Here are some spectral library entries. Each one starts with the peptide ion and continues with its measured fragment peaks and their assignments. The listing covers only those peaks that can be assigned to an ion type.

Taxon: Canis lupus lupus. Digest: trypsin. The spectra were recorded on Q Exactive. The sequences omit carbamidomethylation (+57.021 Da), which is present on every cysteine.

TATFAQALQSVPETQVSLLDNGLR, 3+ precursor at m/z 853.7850
199.11 [116] internal PE-CO
227.10 [237] internal PE
230.11 [92] internal TQ
310.14 [134] internal PET-H2O
328.15 [135] internal PET
456.21 [236] internal PETQ
459.27 [299] y4
474.23 [78] b5-H2O
492.25 [86] b5
555.28 [124] internal PETQV
574.29 [251] y5
620.30 [81] b6
673.33 [124] b7-H2O
687.38 [374] y6
691.34 [175] b7
712.38 [118] y13-H2O²⁺
721.39 [323] y13²⁺
786.42 [128] b8-H2O
800.46 [189] y7
804.43 [161] b8
887.49 [999] y8
986.56 [427] y9
1001.50 [125] b10-H2O
1100.58 [112] b11-H2O
1114.63 [170] y10
1215.67 [198] y11
1441.76 [709] y13
Confidence: 99%